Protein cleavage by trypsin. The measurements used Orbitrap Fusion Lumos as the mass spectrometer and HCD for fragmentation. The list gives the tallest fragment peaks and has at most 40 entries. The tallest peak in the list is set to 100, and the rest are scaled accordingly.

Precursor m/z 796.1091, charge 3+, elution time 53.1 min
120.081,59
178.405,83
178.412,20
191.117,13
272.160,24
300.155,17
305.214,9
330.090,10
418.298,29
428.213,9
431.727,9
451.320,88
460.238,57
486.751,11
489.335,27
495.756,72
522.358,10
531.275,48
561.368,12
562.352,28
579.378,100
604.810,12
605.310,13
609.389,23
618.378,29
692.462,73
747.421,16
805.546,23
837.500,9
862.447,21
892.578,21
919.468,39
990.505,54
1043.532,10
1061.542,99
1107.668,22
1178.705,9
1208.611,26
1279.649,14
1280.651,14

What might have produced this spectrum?
[TMTpro]-IAEEN[Deamidated]GAAFAGGTSLIQK[TMTpro]
Estimated confidence: 99%
Lower-ranked matches: nothing close

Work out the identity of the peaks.
120.081: F immonium, 305.214: whole tag, 418.298: b1, 451.320: y1, 489.335: b2, 561.368: y2-H2O, 562.352: y2-NH3, 579.378: y2, 618.378: b3, 692.462: y3, 747.421: b4, 805.546: y4, 862.447: b5, 892.578: y5, 919.468: b6, 990.505: b7, 1043.532: b8-H2O, 1061.542: b8, 1107.668: y8, 1178.705: y9, 1208.611: b9, 1279.649: b10, 1280.651: b10 M+1

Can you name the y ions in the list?
y1, y2, y3, y4, y5, y8 and y9.

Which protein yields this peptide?
Large ribosomal subunit protein uL1m (MRPL1, Q9BYD6), residues 169 to 186.

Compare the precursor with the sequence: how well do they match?
The m/z calculates to 796.1085, so the error is +0.7 ppm.

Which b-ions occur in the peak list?
b1, b2, b3, b4, b5, b6, b7, b8, b9 and b10.